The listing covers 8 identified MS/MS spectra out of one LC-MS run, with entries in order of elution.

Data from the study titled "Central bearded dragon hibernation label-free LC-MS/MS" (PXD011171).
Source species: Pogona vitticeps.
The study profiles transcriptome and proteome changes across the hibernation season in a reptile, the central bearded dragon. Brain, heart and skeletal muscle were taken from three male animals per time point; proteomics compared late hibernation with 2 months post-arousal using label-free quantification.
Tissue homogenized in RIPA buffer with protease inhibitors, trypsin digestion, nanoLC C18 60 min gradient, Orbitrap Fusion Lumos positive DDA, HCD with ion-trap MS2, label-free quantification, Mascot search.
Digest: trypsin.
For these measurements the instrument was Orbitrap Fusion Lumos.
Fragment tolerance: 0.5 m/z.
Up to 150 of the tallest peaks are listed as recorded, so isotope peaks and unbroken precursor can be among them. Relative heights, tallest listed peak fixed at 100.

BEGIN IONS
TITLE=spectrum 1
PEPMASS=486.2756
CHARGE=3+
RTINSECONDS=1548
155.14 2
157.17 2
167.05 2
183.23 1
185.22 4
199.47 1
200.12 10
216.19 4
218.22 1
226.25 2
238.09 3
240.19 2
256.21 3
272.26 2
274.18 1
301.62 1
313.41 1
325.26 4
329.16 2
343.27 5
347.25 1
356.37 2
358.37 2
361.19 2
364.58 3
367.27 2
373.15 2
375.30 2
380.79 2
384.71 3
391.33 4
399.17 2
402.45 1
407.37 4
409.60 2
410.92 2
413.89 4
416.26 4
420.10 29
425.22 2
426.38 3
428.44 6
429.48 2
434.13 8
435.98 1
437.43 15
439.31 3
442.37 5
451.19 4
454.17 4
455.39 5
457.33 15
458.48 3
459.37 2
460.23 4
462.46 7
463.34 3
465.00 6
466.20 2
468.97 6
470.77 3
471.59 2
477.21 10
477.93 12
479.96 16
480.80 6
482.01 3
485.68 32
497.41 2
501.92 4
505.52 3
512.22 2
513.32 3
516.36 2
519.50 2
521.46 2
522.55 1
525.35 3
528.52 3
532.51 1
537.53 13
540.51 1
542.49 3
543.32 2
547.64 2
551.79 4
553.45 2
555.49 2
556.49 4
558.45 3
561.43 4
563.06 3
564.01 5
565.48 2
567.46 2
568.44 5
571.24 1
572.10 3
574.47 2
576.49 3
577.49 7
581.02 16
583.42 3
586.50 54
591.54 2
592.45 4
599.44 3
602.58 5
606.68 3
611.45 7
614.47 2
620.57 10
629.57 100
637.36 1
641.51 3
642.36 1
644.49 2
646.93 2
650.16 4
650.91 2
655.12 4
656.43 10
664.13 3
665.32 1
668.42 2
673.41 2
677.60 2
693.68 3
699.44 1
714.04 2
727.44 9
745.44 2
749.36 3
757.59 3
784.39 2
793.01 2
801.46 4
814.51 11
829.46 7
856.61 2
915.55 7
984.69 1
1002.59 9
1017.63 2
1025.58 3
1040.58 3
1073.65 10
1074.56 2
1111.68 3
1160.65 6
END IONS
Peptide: AKPSASTSAAKPAAAK
Confidence: 0.99
Molecular formula: C62H109N19O21 | Taxon: Pogona vitticeps | Residues the ladder does not order: A1-K2, A10-K11, P12-K16
Peaks accounted for:
- y5, 457.33
- y7, 656.43
- y8, 727.44
- y9, 814.51
- y10, 915.55
- y11, 1002.59
- y12, 1073.65
- y12 2+, 537.53
- y13, 1160.65
- y13 2+, 581.02
- y14 2+, 629.57
- y14 3+, 420.10
- b2, 200.12
- b9, 801.46
- y5-H2O, 439.31
- b14 2+ or y14-H2O 2+, 620.57
- y12 isotope, 1074.56

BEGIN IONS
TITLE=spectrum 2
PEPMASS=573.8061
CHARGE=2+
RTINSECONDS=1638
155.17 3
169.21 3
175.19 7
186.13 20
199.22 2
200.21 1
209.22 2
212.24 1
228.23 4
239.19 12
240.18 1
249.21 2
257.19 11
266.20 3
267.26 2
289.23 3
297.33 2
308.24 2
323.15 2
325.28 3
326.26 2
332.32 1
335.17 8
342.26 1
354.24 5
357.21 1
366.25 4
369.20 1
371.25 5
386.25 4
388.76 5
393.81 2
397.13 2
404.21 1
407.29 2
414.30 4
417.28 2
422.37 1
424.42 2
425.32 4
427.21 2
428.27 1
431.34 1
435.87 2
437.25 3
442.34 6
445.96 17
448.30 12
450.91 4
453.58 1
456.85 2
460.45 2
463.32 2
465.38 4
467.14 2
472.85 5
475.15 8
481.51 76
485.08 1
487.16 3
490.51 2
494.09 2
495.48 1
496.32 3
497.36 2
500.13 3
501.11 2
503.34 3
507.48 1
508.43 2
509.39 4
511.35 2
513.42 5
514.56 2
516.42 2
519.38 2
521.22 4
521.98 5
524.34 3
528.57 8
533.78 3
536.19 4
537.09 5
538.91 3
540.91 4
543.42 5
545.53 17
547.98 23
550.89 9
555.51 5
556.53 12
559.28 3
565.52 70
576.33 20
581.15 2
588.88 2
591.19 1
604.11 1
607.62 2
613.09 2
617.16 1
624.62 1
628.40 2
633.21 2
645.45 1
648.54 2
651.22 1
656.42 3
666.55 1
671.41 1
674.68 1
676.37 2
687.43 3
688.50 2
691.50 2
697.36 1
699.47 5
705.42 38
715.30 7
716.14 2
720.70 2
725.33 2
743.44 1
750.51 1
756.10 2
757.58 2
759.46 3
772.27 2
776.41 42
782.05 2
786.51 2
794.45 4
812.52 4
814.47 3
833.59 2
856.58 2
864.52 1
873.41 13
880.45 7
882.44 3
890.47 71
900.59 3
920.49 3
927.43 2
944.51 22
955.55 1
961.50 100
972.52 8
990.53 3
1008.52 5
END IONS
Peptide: GKANAEKLC[+57.0215]R
Confidence: 0.99
Molecular formula: C46H83N17O15S | Taxon: Pogona vitticeps | Residues the ladder does not order: none
Peaks accounted for:
- y1, 175.19
- y2, 335.17
- y3, 448.30
- y4, 576.33
- y5, 705.42
- y6, 776.41
- y7, 890.47
- y7 2+, 445.96
- y8, 961.50
- y8 2+, 481.51
- y9 2+, 545.53
- b2, 186.13
- b3, 257.19
- b4, 371.25
- b5, 442.34
- b7, 699.47
- b8, 812.52
- b9, 972.52
- y4-NH3, 559.28
- y5-H2O, 687.43
- y7-NH3, 873.41
- b2-NH3, 169.21
- b3-H2O, 239.19
- b4-NH3, 354.24
- b5-NH3, 425.32
- b8-H2O, 794.45
- a5, 414.30
- y8-NH3 or a9, 944.51
- y5-H2O isotope, 688.50

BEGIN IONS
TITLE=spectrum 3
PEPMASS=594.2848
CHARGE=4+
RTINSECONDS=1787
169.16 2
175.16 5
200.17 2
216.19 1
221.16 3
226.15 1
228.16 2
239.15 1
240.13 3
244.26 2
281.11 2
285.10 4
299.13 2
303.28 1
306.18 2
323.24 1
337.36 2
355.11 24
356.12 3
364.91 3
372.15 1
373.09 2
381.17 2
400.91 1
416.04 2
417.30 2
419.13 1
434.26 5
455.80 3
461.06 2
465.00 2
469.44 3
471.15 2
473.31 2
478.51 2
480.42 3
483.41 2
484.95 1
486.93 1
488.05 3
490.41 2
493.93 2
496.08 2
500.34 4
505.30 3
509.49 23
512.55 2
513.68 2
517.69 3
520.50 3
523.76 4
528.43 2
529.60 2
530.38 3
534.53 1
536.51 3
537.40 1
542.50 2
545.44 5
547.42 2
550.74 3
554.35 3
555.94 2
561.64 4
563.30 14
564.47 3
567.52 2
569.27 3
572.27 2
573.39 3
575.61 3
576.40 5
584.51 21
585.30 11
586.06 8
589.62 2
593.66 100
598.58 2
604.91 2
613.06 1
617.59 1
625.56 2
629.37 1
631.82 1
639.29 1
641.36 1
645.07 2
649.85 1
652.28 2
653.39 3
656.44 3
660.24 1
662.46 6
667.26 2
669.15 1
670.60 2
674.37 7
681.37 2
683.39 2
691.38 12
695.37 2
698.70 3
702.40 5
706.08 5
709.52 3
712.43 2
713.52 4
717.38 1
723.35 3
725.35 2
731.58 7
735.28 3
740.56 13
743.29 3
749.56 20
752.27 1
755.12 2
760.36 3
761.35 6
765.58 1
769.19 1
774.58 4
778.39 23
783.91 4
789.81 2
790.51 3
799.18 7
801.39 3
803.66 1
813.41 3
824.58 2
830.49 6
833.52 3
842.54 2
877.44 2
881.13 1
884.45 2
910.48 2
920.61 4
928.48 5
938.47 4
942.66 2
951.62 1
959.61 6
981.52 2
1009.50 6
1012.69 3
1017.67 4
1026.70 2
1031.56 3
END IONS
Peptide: TAQTRENHAKADSSVSQEQMR
Confidence: 0.99
Molecular formula: C93H156N34O37S | Taxon: Pogona vitticeps | Residues the ladder does not order: T1-N7, K10-D12
Peaks accounted for:
- y1, 175.16
- y2, 306.18
- y3, 434.26
- y4, 563.30
- y5, 691.38
- y6, 778.39
- y7, 877.44
- y12 2+, 683.39
- b7, 801.39
- b8, 938.47
- b9, 1009.50
- b9 2+, 505.30
- b12 2+, 662.46
- b13 2+, 706.08
- b14 2+, 749.56
- b15 2+, 799.18
- b16 2+, 842.54
- y6-H2O, 760.36
- y6-NH3, 761.35
- b14-H2O 2+, 740.56
- y4 isotope, 564.47

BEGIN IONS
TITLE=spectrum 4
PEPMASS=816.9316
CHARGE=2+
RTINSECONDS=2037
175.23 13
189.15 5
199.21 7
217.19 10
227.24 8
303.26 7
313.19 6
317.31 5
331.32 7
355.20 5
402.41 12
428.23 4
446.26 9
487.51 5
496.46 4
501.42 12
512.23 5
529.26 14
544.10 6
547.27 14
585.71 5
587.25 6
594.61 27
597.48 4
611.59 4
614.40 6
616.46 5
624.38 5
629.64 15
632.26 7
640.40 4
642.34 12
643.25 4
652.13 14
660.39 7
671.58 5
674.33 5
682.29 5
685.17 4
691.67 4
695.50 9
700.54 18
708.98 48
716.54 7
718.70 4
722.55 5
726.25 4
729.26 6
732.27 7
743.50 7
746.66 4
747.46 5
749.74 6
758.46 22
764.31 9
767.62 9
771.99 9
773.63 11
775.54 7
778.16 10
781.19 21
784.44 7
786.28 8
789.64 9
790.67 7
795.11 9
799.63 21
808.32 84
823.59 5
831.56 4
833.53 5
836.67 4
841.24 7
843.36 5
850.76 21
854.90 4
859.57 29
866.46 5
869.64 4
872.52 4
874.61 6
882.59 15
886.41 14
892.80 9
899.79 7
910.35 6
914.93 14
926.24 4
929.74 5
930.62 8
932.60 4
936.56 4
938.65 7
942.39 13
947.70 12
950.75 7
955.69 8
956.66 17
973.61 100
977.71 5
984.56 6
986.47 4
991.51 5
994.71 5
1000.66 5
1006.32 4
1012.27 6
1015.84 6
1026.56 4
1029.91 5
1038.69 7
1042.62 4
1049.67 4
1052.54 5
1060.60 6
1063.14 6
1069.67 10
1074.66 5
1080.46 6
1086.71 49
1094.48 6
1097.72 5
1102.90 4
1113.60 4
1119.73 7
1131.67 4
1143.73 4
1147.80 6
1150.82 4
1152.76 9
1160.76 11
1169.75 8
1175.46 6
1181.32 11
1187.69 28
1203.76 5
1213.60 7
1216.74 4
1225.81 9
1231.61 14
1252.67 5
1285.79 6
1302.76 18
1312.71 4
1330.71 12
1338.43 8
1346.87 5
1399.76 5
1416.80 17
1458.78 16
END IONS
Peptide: SENDTINTEKVVKR
Confidence: 0.99
Molecular formula: C67H117N21O26 | Taxon: Pogona vitticeps | Residues the ladder does not order: E9-K10
Peaks accounted for:
- y1, 175.23
- y3, 402.41
- y4, 501.42
- y6, 758.46
- y7, 859.57
- y8, 973.61
- y9, 1086.71
- y10, 1187.69
- y10 2+, 594.61
- y11, 1302.76
- y11 2+, 652.13
- y12, 1416.80
- y12 2+, 708.98
- y13 2+, 773.63
- b2, 217.19
- b4, 446.26
- b5, 547.27
- b6, 660.39
- b11, 1231.61
- b12, 1330.71
- b13, 1458.78
- y8-H2O, 955.69
- y9-NH3, 1069.67
- y10-H2O, 1169.75
- y12-NH3, 1399.76
- b3-H2O, 313.19
- b4-H2O, 428.23
- b5-H2O, 529.26
- b6-H2O, 642.34
- b9-H2O, 986.47
- b11-H2O, 1213.60
- b12-H2O, 1312.71
- a2, 189.15
- a6, 632.26
- p-H2O 2+, 808.32

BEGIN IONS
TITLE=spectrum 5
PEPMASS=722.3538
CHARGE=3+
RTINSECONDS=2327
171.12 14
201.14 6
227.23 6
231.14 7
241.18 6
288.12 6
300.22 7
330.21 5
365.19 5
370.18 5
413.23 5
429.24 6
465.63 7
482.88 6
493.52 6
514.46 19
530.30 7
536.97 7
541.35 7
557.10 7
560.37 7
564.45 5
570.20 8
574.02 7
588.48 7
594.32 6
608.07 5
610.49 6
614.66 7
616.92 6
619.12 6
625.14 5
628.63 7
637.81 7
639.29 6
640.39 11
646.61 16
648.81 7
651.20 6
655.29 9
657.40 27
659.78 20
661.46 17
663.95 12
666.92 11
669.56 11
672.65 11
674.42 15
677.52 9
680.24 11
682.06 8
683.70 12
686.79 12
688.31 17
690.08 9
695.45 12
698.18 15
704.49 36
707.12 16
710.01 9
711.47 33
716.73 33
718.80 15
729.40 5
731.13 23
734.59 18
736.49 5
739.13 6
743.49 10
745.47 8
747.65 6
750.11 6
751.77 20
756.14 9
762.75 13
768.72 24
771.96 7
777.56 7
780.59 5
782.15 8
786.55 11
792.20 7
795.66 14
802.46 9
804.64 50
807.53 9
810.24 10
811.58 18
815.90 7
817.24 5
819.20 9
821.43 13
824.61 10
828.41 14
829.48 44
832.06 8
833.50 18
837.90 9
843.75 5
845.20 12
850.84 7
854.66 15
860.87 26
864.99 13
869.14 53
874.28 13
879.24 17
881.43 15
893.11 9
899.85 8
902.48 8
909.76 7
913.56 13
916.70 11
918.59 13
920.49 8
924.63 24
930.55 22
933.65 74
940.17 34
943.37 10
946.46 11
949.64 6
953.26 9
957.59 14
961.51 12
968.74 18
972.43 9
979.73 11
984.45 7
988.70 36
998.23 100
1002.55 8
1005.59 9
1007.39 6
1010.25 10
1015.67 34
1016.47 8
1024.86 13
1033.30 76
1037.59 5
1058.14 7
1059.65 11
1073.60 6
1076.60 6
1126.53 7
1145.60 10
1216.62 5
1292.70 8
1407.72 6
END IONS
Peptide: VAEEEAEDFSTKPAPAKMSK
Confidence: 0.99
Molecular formula: C93H149N23O34S | Taxon: Pogona vitticeps | Residues the ladder does not order: A6-E7, S10-T11, P13-A14, P15-K17, M18-S19
Peaks accounted for:
- y3, 365.19
- y6, 661.46
- y8, 829.48
- y9, 957.59
- y11, 1145.60
- y12, 1292.70
- y13, 1407.72
- y13 2+, 704.49
- y15 2+, 804.64
- y16 2+, 869.14
- y17 2+, 933.65
- y18 2+, 998.23
- y19 2+, 1033.30
- b2, 171.12
- b3, 300.22
- b4, 429.24
- b19 2+, 1010.25
- p-H2O 3+, 716.73

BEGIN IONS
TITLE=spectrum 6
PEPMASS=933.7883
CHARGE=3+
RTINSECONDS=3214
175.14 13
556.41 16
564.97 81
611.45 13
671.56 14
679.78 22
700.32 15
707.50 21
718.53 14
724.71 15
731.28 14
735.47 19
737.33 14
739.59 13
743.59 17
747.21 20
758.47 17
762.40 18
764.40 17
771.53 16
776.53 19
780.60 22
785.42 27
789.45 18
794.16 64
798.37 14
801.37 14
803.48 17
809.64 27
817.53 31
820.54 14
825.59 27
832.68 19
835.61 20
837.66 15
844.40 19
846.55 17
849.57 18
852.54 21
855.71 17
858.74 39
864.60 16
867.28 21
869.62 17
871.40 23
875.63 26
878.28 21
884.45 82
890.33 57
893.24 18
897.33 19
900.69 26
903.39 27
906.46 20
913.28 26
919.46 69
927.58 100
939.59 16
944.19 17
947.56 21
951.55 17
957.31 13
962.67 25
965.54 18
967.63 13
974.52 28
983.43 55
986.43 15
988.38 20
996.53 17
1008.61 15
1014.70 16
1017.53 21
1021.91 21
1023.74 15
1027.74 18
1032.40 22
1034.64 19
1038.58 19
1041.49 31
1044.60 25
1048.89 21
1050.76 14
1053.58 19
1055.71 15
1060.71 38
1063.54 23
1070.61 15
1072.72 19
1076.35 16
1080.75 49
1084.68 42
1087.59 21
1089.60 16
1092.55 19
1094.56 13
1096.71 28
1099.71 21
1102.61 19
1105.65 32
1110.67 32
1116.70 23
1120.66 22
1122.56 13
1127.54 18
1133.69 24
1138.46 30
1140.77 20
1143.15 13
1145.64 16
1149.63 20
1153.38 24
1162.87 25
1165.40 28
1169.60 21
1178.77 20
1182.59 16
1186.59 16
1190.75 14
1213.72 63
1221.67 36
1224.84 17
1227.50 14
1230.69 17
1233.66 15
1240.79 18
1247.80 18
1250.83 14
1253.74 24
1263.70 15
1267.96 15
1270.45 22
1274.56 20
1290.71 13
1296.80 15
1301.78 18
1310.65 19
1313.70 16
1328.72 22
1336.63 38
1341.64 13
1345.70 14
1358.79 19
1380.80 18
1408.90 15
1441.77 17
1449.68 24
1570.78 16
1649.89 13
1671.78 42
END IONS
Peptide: HRTYRWLDTELDETPPARPVTDM
Confidence: 0.99
Molecular formula: C122H187N35O39S | Taxon: Pogona vitticeps | Residues the ladder does not order: H1-R2, T3-D8, R18-D22
Peaks accounted for:
- y6, 718.53
- y7, 789.45
- y9, 983.43
- y10, 1084.68
- y11, 1213.72
- y12, 1328.72
- y13, 1441.77
- y14, 1570.78
- y15, 1671.78
- y21 2+, 1253.74
- b8 2+, 564.97
- b10, 1358.79
- b12 2+, 794.16
- b13 2+, 858.74
- b17 2+, 1041.49
- b22 3+, 884.45
- y9-H2O, 965.54
- b8-H2O or b18-H2O 2+, 1110.67

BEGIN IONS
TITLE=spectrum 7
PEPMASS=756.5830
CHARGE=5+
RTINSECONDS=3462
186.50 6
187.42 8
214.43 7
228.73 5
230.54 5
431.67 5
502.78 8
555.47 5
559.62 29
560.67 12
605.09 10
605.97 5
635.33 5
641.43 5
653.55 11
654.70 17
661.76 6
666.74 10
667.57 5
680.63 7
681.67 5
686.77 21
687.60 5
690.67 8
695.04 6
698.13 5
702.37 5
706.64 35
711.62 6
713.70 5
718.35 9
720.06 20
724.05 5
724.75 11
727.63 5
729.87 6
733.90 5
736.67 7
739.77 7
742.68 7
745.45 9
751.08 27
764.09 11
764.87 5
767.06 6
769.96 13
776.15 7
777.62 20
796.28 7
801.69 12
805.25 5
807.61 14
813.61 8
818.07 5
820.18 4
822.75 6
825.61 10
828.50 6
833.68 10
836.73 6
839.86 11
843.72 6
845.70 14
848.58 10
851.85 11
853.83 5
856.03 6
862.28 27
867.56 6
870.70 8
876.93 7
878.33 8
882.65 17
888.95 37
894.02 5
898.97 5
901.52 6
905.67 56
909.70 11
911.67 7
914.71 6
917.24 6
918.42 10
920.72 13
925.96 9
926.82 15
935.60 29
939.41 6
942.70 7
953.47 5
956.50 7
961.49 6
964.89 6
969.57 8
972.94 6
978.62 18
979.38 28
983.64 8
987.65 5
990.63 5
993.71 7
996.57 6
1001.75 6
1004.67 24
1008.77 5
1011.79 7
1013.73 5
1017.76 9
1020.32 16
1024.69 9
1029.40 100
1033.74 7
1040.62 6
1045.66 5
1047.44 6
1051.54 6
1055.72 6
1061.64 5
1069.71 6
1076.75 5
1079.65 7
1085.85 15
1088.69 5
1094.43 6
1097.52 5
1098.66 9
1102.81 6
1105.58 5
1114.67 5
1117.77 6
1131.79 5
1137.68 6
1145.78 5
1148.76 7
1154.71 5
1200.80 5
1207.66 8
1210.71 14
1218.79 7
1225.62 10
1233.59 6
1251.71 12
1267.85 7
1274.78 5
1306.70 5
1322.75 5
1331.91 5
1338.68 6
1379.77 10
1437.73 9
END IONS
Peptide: VQANMGAKNHGVVMPDANKENTLNQLVGAAFGAAGQR
Confidence: 0.99
Molecular formula: C159H260N52O51S2 | Taxon: Pogona vitticeps | Residues the ladder does not order: V1-N9, H10-V12, V13-N18, K19-T22, F31-R37
Peaks accounted for:
- y7, 706.64
- y8, 777.62
- y9, 848.58
- y10, 905.67
- y11, 1004.67
- y12, 1117.77
- b9, 914.71
- b12, 1207.66
- b18 2+, 918.42
- b22 3+, 769.96
- b23 2+, 1210.71
- b23 3+, 807.61
- b24 3+, 845.70
- y6 or y12 2+, 559.62

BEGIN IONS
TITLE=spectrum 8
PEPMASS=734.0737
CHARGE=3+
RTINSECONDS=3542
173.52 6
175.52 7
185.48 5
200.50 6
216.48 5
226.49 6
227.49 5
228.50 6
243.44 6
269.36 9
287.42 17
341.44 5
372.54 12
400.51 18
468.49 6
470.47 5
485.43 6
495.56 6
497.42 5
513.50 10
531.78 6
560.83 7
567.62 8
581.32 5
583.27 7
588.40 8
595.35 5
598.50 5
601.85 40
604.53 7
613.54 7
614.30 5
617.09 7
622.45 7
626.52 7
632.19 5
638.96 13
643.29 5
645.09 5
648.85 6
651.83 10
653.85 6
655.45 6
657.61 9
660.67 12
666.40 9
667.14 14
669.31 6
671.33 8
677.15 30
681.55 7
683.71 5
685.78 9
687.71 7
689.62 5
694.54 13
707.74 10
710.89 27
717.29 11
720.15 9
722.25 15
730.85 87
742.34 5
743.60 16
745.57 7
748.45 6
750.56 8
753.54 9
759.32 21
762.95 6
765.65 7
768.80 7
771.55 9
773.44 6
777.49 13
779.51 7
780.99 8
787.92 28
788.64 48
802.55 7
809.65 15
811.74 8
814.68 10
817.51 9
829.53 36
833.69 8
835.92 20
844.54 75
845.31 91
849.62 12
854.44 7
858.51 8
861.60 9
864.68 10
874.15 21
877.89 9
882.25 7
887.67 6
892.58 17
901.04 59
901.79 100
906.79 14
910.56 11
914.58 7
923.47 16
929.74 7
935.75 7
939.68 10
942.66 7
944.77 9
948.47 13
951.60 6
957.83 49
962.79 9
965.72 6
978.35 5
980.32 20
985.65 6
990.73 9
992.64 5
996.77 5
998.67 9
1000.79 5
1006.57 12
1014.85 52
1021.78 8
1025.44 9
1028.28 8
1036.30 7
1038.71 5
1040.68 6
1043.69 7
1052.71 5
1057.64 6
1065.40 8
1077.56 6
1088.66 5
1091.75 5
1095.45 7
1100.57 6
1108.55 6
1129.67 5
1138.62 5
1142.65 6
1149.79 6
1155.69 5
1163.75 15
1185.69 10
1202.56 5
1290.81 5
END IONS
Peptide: ATNLLLDKEPLRELFGTNR
Confidence: 0.99
Molecular formula: C97H162N28O30 | Taxon: Pogona vitticeps | Residues the ladder does not order: A1-T2, P10-L11, R12-F15, G16-R19
Peaks accounted for:
- y8, 992.64
- y10 2+, 601.85
- y11 2+, 666.40
- y12 2+, 730.85
- y13 2+, 787.92
- y14 2+, 844.54
- y15 2+, 901.04
- y16 2+, 957.83
- y16 3+, 638.96
- y17 2+, 1014.85
- y17 3+, 677.15
- b5, 513.50
- b6, 626.52
- b9, 998.67
- b15 2+, 877.89